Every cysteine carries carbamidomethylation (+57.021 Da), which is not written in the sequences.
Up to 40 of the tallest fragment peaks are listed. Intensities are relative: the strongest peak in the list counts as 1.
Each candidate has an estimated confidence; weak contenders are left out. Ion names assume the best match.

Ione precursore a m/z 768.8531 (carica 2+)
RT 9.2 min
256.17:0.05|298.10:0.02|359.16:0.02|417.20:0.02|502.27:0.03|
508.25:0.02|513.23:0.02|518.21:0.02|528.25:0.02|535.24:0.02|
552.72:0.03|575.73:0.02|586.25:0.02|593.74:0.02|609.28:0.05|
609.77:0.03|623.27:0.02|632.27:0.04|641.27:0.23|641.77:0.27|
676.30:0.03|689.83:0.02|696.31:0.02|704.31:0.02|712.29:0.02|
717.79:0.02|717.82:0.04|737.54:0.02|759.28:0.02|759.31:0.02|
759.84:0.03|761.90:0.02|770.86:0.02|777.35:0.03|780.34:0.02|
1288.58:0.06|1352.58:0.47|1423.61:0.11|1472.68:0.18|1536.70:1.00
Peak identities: 676.30 is y6; 777.35 is y7 +T; 535.24 is y9++ +EY; 641.27 is y11++ +PD; 1352.58 is y12 +A; 1423.61 is y13 +A; 256.17 is b3 +IAA; 632.27 is y11-H2O++; 1288.58 is y12-CH4SO; 759.84 is precursor-H2O++; 1536.70 is precursor; 641.77 is y11++ 13C
Candidate sequences:
  IAAPDEYTSHM(ox)GTK (prob. 90%)
Modifications: oxidation on M11; Molecular formula: C65H101N17O24S; Error: -0.6 ppm; Cleavages seen: 6 of 13; Organism: Akkermansia muciniphila

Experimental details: Species of origin: Akkermansia muciniphila ATCC BAA-835. Sample conditions: strain: ATCC BAA-835; treatment: monoculture; medium: BHI base medium; material: cell pellet; time: 24 h. Digest: trypsin. The spectra were recorded on timsTOF Pro.